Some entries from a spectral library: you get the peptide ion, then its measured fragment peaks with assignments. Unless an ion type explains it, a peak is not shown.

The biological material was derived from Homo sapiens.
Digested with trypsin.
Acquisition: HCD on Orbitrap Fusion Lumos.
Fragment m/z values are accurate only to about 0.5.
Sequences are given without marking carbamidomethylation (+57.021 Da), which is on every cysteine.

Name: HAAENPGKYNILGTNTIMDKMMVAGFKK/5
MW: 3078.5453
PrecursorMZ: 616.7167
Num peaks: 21
181.08 35 a2
209.07 76 b2
275.16 29 y2
276.16 29 y5++
280.18 22 b3
409.13 26 b4
520.14 21 y9++
523.30 100 b5
524.21 35 b5 isotope
541.77 58 b10++
550.42 53 y5
561.65 27 b16+++
577.81 27 y10++
598.32 51 b11++
643.70 29 y11++
677.32 32 b7
700.08 38 y12++
780.36 30 y7
886.41 23 y16++
911.42 28 y8
1285.74 29 y11
Reliability: 99%